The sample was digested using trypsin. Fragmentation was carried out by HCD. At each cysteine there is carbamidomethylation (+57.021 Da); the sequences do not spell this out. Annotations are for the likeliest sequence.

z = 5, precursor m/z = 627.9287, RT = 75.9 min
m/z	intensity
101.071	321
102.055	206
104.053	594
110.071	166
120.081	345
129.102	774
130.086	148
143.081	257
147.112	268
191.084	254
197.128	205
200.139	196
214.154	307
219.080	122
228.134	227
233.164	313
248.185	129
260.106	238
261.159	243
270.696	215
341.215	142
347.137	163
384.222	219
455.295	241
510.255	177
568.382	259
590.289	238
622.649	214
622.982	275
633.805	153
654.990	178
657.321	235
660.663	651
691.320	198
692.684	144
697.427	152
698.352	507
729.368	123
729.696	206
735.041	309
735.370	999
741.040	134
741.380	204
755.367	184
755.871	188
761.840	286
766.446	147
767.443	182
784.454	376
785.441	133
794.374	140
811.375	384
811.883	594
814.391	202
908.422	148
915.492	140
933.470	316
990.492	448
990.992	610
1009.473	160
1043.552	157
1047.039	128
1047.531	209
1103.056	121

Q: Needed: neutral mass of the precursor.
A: 3134.607 Da [(m/z − 1.00728) × 5].

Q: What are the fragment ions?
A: 147.112 = y1, 510.255 = y4, 657.321 = y5, 794.374 = y6, 908.422 = y7, 1009.473 = y8, 633.805 = y11++, 691.320 = y12++, 755.367 = y13++, 933.470 = y17++, 622.649 = y17+++, 990.492 = y18++, 660.663 = y18+++, 1047.039 = y19++, 698.352 = y19+++, 741.040 = y20+++, 455.295 = b4, 568.382 = b5, 697.427 = b6, 784.454 = b7, 915.492 = b8, 1043.552 = b9, 129.102 = y1-H2O, 130.086 = y1-NH3, 766.446 = b7-H2O, 191.084 = int. SM-CO, 200.139 = int. NL-CO, 219.080 = int. SM, 228.134 = int. NL, 260.106 = int. MQ, 341.215 = int. NLI, 347.137 = int. SMQ, 101.071 = immonium Q, 102.055 = immonium E, 104.053 = immonium M, 110.071 = immonium H, 120.081 = immonium F, 622.982 = y17+++ isotope, 741.380 = y20+++ isotope, 755.871 = y13++ isotope, 990.992 = y18++ isotope

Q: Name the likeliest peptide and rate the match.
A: VKNLIESMQINGSVLKN(deam)GSLTNHFSFEK, probability 0.99

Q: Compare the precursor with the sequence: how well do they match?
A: Compared with the calculated m/z (627.9287), the error amounts to 0.0 ppm.

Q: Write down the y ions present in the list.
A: y1, y4, y5, y6, y7, y8, y11, y12, y13, y17, y18, y19 and y20.